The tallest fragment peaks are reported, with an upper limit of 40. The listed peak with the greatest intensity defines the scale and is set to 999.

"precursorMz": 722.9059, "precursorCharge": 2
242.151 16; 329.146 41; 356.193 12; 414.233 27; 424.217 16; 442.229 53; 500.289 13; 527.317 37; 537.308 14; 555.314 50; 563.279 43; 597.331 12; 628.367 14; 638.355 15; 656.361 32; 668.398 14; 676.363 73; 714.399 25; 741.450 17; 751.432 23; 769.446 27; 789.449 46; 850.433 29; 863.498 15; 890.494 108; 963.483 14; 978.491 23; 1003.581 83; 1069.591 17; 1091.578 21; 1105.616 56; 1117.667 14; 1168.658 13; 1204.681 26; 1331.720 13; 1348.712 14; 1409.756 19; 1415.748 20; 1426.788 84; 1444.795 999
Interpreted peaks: y(5) at 563.279; y(6) +L at 676.363; y(7) +L at 789.449; y(8) +T at 890.494; y(9) +L at 1003.581; b(3) +[Formyl]-KGD at 329.146; b(4) +I at 442.229; b(5) +L at 555.314; b(6) +T at 656.361; b(7) +L at 769.446; b(4)-H2O at 424.217; b(5)-H2O at 537.308; b(6)-H2O at 638.355; b(7)-H2O at 751.432; a(4) at 414.233; a(5) at 527.317; a(6) at 628.367; a(7) at 741.450; parent at 1444.795
Ranking:
  [Formyl]-KGDILTLLNSTNK | tentative
  K[Formyl]GDILTLLNSTNK | doubtful
Too few site-determining ions to place the modification firmly.

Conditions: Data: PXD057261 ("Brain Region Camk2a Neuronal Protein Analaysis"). Sample source (organism): Mus musculus. Cleaved with trypsin. MS instrument: timsTOF Pro.